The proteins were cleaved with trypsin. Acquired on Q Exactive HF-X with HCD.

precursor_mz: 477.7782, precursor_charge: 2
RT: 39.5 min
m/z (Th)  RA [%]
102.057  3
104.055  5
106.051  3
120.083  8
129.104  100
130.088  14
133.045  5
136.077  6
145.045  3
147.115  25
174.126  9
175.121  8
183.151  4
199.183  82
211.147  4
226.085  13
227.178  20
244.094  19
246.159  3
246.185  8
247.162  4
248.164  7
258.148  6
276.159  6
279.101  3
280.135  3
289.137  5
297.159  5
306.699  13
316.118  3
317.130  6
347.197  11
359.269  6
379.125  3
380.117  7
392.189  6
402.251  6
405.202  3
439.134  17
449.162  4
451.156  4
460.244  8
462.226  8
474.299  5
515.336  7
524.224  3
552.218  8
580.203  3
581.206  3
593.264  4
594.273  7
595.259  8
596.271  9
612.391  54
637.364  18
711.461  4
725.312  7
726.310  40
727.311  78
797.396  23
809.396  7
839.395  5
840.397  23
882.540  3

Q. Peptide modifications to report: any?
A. No, nothing to report.

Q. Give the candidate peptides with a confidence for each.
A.
1. ENVPLINR [0.99]

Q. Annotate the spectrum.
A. a1 (102.057) | y1 (175.121) | b2-H2O (226.085) | b2 (244.094) | y5++ (306.699) | y3 (402.251) | y4 (515.336) | y5 (612.391) | y6 (711.461)

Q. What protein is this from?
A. Bacteriocin immunity protein (MX635_10160, A0AAW8RCY6, Carnobacterium divergens), residues 40 to 47 (shared; other genes: 1).

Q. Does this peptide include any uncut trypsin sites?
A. There are none.

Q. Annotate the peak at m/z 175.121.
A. The peak at m/z 175.121 is assigned to y1, which represents the last residue (R), charge 1+.